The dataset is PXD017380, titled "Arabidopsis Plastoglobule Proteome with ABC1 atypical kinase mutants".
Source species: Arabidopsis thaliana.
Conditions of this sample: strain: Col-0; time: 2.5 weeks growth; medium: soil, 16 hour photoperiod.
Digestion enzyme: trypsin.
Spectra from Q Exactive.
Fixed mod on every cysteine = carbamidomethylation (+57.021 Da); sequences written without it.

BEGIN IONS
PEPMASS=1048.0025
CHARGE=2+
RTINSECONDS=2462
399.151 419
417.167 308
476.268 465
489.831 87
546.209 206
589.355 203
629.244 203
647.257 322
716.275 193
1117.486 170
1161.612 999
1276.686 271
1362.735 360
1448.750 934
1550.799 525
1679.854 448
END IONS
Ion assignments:
y4: 476.268
y5: 589.355
y10: 1161.612
y13: 1448.750
b4: 417.167
b5: 546.209
b6: 647.257
b4-H2O: 399.151
b6-H2O: 629.244
b7-H2O: 716.275
Proposed peptides: {"(ac)-ASSEETSSIDTNELITDLK": "possible"}